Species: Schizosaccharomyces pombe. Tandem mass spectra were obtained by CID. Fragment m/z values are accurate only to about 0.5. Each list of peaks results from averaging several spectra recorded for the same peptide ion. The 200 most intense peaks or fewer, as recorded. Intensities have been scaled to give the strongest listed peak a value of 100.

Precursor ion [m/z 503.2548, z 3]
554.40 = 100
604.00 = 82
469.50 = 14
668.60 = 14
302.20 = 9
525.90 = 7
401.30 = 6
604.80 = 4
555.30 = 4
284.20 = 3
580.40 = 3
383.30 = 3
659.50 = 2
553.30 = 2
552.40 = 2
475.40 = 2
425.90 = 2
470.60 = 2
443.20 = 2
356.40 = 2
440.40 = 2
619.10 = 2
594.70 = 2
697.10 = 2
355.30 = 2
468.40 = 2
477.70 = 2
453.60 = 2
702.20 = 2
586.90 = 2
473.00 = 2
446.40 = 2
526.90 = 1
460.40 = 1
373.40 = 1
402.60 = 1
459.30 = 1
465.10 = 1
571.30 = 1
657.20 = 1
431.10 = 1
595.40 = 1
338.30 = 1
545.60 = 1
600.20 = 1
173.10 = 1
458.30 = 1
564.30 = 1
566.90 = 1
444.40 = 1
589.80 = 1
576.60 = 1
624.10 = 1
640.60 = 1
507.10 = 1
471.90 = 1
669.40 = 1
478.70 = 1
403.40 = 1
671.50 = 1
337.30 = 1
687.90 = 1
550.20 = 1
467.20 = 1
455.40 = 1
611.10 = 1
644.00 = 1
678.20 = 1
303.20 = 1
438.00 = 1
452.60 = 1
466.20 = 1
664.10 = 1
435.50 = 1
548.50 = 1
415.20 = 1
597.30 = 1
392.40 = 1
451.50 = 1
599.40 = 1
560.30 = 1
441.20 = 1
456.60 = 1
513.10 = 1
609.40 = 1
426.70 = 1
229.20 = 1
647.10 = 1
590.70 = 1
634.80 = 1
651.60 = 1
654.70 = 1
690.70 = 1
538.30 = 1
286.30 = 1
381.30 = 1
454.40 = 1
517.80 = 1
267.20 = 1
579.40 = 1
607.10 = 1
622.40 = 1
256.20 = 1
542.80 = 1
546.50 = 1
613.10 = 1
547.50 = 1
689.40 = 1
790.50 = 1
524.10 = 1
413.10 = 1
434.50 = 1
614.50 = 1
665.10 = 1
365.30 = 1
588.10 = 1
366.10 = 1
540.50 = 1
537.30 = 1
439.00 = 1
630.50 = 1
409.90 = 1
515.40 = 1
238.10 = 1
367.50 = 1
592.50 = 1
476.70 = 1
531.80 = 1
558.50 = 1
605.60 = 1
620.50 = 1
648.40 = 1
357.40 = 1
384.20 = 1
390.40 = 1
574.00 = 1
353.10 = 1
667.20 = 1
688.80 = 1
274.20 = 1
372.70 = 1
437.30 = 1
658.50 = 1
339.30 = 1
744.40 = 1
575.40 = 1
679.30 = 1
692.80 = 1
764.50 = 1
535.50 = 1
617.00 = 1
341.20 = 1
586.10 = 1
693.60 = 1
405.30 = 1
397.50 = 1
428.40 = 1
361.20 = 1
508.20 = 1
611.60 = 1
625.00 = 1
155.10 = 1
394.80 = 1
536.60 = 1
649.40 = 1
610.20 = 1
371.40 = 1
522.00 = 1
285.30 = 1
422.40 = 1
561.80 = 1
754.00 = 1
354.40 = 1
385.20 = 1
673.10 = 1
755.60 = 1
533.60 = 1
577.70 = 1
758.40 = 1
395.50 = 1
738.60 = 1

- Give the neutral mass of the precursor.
  A neutral mass of 1506.743 Da follows from (m/z − 1.00728) × 3.

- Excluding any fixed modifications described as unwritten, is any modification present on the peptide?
  None.

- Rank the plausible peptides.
  DGEVGISATNRNFK
Probability: 99%

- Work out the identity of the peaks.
  302.20 -> b3, 383.30 -> b4-H2O, 384.20 -> b4-H2O M+1, 401.30 -> b4, 425.90 -> y7 2+, 469.50 -> y8 2+, 525.90 -> y9 2+, 553.30 -> b6-H2O, 554.40 -> y10 2+, 604.00 -> y11 2+, 659.50 -> y12-H2O 2+, 668.60 -> y12 2+